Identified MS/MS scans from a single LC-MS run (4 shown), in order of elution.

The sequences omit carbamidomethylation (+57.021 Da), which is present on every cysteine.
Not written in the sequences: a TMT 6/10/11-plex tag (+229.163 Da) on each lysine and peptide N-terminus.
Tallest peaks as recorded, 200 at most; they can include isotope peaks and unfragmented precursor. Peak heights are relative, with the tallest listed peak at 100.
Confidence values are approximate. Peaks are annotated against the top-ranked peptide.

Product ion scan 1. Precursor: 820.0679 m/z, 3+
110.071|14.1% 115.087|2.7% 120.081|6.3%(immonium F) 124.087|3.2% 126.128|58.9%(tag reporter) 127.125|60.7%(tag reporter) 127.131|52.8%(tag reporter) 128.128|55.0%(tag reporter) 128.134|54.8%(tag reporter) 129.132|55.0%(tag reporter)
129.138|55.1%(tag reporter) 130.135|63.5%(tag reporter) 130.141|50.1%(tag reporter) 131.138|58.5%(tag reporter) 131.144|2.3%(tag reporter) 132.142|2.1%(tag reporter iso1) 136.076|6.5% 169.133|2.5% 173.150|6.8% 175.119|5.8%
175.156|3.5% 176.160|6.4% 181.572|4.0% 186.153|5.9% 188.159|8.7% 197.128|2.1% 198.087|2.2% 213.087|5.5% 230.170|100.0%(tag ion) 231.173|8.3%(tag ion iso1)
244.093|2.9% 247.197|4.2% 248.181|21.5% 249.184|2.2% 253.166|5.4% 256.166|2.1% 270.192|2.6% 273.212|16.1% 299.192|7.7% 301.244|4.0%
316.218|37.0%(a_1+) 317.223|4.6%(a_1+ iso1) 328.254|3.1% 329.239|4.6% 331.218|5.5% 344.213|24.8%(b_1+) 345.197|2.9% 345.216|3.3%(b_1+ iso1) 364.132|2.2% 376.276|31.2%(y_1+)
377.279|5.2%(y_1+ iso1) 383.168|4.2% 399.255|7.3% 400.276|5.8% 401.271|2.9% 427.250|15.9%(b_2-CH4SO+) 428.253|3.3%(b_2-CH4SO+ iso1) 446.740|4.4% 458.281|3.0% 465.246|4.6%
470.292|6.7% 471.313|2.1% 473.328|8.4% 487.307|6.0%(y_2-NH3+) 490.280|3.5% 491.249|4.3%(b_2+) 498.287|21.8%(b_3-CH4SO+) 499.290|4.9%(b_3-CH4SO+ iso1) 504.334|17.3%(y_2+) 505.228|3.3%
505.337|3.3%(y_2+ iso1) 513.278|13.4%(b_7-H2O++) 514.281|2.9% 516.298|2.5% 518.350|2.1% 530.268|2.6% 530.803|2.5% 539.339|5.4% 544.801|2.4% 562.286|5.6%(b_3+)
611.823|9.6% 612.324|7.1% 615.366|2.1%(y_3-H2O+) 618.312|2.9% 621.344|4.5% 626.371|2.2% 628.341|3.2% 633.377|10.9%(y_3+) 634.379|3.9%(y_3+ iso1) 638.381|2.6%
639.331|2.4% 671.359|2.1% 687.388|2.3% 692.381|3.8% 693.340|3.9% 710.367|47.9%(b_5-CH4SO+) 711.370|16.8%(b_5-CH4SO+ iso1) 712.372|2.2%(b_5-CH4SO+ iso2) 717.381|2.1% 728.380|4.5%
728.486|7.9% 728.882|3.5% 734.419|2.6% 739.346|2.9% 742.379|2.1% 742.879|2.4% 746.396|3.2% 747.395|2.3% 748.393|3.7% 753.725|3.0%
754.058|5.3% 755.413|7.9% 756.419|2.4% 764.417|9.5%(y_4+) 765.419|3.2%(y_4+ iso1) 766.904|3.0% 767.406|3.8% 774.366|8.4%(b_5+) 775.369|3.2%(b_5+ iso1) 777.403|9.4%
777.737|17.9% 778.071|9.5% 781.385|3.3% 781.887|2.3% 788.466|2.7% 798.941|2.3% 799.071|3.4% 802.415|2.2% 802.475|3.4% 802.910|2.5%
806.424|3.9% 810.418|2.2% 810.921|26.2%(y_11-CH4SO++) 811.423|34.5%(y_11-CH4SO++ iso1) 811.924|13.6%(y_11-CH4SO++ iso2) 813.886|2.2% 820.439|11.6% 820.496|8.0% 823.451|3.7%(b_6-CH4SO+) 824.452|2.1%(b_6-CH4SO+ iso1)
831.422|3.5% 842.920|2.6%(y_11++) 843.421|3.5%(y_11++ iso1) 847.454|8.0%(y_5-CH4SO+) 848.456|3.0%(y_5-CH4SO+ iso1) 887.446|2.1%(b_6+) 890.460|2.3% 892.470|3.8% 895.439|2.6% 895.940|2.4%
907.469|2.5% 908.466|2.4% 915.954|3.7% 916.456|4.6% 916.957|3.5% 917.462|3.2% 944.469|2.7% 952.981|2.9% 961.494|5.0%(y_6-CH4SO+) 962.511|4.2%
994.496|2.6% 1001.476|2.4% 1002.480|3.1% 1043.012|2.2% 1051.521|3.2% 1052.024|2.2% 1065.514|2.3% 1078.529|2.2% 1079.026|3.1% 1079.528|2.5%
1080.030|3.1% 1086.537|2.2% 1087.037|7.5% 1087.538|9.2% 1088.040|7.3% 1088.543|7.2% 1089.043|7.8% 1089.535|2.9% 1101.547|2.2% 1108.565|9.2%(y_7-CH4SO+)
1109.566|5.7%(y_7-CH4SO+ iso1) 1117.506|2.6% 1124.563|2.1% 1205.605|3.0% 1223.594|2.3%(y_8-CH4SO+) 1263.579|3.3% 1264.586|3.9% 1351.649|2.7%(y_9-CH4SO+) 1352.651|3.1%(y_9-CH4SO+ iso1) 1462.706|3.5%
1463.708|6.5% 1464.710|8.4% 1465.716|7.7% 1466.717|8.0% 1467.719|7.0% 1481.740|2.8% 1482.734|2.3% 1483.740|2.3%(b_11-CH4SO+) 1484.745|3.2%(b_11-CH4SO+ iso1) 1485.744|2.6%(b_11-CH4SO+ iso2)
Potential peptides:
1. NM[Oxidation]APDLRQDFNM[Oxidation]MEQK | very strong
Precursor mass error: -1.5 ppm
Neutral mass: 2457.182 Da

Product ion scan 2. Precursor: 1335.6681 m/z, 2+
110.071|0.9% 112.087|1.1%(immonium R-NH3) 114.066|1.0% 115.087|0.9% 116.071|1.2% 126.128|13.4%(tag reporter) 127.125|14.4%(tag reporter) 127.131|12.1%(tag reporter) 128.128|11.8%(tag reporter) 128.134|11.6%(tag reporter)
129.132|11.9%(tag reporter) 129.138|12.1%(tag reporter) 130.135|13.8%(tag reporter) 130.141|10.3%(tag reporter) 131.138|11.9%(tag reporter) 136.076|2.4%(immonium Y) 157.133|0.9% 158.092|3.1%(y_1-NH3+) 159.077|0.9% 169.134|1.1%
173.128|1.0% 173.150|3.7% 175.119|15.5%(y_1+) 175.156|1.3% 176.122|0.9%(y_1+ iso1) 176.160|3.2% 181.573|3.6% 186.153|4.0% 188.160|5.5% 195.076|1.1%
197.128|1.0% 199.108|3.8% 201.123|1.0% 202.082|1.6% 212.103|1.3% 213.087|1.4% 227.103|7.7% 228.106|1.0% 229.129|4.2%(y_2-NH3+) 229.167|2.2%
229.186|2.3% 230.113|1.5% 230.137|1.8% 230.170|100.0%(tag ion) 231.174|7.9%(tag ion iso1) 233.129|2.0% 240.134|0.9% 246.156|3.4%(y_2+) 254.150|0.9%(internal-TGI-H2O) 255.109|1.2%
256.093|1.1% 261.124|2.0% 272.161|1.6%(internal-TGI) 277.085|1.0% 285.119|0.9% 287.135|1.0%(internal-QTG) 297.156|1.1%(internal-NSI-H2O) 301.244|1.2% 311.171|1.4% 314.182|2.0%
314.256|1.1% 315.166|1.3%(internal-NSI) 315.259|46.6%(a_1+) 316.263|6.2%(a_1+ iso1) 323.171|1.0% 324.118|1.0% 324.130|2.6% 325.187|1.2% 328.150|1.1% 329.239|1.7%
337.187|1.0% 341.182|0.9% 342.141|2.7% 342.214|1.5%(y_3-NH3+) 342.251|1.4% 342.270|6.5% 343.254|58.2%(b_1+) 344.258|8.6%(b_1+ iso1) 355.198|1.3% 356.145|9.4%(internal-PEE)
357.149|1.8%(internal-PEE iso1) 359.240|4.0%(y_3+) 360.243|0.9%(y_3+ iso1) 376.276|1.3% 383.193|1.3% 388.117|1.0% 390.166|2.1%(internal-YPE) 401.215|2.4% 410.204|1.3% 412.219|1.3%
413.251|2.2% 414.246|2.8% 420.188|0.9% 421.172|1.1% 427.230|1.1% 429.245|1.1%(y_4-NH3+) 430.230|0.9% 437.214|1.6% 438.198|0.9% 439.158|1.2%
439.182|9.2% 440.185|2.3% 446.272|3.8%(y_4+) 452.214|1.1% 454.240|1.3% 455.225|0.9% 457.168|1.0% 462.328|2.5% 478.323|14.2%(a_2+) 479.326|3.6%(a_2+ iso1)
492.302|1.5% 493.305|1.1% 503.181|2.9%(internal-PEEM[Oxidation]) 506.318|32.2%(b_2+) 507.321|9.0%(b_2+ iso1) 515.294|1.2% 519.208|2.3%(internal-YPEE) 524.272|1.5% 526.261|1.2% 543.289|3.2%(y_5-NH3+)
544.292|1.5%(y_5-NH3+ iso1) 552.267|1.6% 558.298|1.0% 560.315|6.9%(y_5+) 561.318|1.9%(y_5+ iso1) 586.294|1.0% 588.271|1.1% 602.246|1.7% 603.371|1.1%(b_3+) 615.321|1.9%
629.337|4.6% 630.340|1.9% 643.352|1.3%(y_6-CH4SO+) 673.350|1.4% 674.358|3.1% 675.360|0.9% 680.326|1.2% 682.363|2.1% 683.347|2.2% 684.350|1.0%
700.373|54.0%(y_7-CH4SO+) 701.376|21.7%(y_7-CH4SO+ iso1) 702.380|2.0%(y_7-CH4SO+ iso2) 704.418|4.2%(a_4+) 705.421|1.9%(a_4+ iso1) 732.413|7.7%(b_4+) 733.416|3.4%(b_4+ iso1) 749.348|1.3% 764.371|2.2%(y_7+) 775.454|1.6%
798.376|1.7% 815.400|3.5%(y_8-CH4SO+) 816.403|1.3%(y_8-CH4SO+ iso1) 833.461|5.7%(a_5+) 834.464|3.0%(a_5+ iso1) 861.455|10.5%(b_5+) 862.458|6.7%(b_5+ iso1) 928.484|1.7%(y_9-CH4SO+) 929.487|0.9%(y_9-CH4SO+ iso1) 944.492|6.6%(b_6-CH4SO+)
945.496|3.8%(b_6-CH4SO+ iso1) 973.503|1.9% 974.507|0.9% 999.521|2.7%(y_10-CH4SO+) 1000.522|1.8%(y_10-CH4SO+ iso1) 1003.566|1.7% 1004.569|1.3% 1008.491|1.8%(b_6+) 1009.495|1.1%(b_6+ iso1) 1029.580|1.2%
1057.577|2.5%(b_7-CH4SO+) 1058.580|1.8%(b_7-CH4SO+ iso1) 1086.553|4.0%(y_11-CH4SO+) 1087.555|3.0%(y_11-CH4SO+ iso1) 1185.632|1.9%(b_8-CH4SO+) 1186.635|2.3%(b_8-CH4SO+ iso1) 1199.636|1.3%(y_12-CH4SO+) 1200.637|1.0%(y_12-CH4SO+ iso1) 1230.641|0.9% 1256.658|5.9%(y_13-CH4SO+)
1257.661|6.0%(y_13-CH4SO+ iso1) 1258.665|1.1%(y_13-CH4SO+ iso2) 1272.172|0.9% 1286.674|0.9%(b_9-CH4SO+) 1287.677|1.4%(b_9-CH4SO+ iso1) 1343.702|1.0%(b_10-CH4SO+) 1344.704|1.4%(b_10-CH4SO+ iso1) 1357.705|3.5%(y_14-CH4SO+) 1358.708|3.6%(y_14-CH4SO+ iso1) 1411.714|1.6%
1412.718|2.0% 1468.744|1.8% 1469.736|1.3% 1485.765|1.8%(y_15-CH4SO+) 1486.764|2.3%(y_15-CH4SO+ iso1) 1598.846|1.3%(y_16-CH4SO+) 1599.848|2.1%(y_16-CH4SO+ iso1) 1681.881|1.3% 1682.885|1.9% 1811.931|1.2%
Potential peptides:
1. IYPEEM[Oxidation]IQTGISAIDGM[Oxidation]NSIAR | very strong
Precursor mass error: -1.0 ppm
Neutral mass: 2669.322 Da

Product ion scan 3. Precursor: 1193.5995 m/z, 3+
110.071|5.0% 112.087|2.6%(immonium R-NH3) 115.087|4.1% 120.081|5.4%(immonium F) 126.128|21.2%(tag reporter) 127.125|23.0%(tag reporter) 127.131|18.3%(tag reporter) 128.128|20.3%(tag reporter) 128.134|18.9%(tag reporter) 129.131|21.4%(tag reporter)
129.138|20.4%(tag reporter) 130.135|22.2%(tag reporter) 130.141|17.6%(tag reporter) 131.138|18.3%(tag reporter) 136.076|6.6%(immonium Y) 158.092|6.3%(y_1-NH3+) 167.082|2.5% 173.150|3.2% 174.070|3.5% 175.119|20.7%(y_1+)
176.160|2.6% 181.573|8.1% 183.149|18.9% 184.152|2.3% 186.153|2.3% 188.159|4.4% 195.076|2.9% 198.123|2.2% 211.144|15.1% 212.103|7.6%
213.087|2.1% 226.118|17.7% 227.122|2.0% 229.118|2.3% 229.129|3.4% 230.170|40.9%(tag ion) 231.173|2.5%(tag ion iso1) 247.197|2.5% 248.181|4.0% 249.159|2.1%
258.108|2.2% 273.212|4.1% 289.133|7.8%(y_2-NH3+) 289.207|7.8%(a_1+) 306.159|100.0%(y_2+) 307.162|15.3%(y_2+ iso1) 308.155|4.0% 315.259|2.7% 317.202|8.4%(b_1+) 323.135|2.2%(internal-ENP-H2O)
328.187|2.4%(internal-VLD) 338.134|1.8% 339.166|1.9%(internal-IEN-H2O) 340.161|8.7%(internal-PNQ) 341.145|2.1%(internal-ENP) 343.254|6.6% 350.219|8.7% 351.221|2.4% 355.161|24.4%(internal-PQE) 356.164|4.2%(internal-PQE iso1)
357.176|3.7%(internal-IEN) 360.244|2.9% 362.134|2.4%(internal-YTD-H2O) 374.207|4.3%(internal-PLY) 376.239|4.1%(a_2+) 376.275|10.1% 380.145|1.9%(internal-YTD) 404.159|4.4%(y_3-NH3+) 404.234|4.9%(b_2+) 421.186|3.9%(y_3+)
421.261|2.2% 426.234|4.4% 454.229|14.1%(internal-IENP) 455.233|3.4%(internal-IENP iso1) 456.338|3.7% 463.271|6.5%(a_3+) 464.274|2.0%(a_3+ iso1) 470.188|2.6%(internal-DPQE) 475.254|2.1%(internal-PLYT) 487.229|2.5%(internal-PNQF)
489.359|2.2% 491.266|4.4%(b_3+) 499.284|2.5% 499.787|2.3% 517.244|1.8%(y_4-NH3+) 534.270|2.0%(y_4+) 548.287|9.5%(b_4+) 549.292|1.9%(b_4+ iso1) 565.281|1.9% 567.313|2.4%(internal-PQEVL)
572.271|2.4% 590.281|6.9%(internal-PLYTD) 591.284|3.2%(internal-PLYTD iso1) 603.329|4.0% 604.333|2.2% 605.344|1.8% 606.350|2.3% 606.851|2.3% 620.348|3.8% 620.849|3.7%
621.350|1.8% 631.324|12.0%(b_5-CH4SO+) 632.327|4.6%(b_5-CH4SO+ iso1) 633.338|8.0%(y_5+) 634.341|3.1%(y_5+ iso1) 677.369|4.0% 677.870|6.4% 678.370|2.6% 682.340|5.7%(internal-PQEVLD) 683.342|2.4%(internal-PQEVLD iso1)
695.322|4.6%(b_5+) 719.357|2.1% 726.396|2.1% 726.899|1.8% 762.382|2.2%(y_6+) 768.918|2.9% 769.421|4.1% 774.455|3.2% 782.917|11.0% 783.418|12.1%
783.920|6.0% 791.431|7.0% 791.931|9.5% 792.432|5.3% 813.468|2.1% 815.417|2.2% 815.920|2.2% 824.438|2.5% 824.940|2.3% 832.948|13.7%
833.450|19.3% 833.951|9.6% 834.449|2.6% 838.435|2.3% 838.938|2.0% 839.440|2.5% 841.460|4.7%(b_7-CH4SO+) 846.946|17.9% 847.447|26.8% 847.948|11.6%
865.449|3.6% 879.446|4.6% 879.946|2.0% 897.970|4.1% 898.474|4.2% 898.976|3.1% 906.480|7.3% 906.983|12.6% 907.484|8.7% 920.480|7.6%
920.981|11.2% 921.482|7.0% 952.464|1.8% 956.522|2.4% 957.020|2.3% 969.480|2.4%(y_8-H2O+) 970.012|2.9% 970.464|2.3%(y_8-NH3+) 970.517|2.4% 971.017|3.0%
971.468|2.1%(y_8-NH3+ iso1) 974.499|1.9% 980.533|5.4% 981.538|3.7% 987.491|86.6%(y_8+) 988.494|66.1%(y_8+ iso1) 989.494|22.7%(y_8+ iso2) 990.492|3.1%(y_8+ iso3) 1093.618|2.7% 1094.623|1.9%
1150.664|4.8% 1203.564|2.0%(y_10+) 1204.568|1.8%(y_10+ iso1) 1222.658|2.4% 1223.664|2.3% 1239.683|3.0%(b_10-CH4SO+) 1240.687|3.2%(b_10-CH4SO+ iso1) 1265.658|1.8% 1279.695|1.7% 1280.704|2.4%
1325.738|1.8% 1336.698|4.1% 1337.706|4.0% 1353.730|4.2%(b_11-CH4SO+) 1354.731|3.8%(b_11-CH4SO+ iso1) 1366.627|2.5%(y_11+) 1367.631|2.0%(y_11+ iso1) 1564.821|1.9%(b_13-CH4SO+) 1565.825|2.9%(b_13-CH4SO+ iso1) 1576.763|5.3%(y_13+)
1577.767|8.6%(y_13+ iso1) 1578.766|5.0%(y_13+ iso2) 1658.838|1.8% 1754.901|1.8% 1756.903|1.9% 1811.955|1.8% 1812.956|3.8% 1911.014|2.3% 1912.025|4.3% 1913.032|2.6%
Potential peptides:
1. SSSGM[Oxidation]PIRIENPNQFVPLYTDPQEVLDMR | strong
Precursor mass error: +0.5 ppm
Neutral mass: 3577.777 Da

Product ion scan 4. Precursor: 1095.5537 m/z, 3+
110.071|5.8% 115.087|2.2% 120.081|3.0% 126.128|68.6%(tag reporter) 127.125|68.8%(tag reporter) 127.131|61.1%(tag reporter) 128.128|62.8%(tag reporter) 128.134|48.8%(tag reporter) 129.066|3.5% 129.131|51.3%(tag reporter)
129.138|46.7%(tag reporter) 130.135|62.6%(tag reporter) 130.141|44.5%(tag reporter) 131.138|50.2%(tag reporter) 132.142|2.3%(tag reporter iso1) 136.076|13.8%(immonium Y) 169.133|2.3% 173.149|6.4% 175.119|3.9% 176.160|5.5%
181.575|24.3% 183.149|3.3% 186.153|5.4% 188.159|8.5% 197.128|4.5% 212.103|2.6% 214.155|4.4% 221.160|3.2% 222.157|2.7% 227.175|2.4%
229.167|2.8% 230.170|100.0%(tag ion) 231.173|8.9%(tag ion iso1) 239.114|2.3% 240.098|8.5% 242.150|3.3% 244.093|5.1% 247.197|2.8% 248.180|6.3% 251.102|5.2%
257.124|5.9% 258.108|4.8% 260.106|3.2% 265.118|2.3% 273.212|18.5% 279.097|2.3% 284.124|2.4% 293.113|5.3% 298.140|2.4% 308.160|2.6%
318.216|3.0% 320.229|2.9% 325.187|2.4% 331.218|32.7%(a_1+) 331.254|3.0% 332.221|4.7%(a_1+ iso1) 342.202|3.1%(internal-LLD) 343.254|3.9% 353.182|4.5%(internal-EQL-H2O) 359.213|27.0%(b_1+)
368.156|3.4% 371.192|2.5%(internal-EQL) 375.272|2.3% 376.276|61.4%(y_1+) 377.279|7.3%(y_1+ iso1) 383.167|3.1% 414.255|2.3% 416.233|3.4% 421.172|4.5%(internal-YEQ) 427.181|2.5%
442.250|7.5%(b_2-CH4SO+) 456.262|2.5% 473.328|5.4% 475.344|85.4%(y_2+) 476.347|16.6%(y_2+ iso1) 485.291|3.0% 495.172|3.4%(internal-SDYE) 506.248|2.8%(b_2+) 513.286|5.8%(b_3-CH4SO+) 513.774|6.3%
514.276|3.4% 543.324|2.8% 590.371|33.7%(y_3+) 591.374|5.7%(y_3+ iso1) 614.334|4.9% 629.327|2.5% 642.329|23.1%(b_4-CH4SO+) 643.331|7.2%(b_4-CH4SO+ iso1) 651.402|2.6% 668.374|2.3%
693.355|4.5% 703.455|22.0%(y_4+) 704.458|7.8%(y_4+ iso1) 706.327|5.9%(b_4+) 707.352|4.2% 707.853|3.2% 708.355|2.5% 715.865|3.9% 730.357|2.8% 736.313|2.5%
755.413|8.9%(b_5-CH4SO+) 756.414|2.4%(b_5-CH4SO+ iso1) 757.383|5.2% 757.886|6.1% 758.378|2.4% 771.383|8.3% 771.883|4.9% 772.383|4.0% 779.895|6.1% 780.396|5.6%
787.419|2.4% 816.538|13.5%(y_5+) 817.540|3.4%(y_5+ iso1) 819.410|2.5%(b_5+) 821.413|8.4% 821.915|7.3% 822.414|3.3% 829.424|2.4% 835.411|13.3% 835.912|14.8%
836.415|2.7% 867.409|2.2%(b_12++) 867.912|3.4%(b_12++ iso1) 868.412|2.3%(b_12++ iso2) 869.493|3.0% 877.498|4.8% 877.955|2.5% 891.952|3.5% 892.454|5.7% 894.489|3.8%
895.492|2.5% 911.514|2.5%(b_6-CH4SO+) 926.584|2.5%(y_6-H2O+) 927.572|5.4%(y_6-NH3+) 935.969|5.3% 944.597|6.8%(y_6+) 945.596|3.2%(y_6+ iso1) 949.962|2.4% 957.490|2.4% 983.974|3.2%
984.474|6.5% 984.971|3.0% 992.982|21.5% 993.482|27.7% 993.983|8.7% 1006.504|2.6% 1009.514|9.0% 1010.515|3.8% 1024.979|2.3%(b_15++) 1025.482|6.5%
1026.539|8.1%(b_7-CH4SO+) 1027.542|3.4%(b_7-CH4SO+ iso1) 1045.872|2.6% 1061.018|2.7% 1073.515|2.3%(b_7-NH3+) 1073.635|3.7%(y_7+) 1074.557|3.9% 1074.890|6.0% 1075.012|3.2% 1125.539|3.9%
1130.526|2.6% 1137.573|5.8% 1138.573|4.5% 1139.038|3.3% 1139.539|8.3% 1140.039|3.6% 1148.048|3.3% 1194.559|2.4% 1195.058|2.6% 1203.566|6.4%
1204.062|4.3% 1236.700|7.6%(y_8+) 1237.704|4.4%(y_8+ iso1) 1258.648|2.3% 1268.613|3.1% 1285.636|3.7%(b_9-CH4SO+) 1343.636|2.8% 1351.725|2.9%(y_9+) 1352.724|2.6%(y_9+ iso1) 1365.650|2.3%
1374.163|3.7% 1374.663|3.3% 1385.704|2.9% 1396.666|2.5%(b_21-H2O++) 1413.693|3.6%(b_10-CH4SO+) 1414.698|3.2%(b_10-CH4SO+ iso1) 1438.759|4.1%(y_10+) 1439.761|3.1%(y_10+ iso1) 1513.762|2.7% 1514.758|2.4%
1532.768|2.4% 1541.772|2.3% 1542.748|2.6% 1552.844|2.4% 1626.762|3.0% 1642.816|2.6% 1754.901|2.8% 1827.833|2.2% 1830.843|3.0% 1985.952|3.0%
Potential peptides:
1. EM[Oxidation]AEIRDQMQQQLSDYEQLLDVK | very strong
Precursor mass error: -2.4 ppm
Neutral mass: 3283.639 Da

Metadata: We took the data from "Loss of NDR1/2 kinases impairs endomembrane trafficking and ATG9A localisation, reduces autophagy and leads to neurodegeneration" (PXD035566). The analysed material came from Mus musculus. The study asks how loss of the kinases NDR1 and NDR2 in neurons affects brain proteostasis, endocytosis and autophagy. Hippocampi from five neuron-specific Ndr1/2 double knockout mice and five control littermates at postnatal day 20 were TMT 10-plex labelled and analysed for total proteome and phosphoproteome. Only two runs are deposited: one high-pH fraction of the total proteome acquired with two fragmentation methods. The sample: strain: C57BL/6J background; material: hippocampus; time: postnatal day 20; extract: total proteome (phospho-enrichment flow-through), high-pH reversed-phase fraction; tmt mix: 5 control and 5 Ndr1/2 double knockout hippocampi; fraction: high-pH fraction 4. Digestion protease: trypsin. Note that the data were acquired on Orbitrap Eclipse with HCD fragmentation.